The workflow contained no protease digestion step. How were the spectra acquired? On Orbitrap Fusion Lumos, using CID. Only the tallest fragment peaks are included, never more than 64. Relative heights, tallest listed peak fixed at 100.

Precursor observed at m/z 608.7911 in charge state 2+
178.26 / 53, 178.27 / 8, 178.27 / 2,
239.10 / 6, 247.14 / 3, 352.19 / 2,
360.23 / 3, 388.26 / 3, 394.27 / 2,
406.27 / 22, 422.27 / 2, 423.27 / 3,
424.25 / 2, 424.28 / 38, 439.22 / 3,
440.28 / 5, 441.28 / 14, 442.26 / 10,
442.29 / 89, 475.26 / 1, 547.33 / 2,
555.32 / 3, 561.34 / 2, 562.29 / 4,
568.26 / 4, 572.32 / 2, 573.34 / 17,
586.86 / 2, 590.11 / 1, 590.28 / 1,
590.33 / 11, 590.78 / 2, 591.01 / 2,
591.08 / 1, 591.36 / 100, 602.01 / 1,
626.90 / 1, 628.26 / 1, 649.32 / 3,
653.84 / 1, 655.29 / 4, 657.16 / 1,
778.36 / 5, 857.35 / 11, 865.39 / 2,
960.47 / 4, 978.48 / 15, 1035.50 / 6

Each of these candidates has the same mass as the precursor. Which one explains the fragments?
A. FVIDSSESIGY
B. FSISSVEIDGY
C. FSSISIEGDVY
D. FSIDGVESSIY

A, which is FVIDSSESIGY.

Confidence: high, 99%
Peak identities: y(2) +GY 239.10, y(3) +I 352.19, y(4) +S 439.22, y(5) +E 568.26, y(6) +S 655.29, y(8) +DS 857.35, b(2) +FV 247.14, b(3) +I 360.23, b(4) +D 475.26, b(5) +S 562.29, b(6) +S 649.32, b(7) +E 778.36, b(8) +S 865.39, b(9) +I 978.48, b(10) +G 1035.50, b(9)-H2O 960.47